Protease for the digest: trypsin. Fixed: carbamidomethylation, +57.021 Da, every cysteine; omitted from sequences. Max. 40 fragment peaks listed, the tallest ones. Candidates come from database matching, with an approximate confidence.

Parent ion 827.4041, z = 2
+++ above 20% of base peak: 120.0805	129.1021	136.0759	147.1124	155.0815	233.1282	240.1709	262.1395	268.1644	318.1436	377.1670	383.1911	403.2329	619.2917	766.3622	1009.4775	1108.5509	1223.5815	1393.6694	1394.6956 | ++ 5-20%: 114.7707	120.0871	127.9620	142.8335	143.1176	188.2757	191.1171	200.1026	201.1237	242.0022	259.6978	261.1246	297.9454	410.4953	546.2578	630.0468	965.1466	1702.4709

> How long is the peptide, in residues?
It has 15 residues.

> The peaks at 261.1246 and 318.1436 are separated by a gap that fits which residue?
Subtraction gives 57.0190, which matches the residue mass of glycine (G) (57.0215).

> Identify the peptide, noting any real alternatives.
YPGIDVSGVFLEDDK (99%)

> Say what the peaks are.
120.08 is imm. F, 129.10 is y1-H2O, 136.08 is imm. Y, 147.11 is y1, 155.08 is int(PG), 233.13 is a2, 261.12 is b2, 262.14 is y2, 268.16 is int(PGI), 318.14 is b3, 377.17 is y3, 383.19 is int(PGID), 546.26 is b5, 619.29 is y5, 766.36 is y6, 1009.48 is y9, 1108.55 is y10, 1223.58 is y11, 1393.67 is y13

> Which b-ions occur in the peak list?
b2, b3 and b5.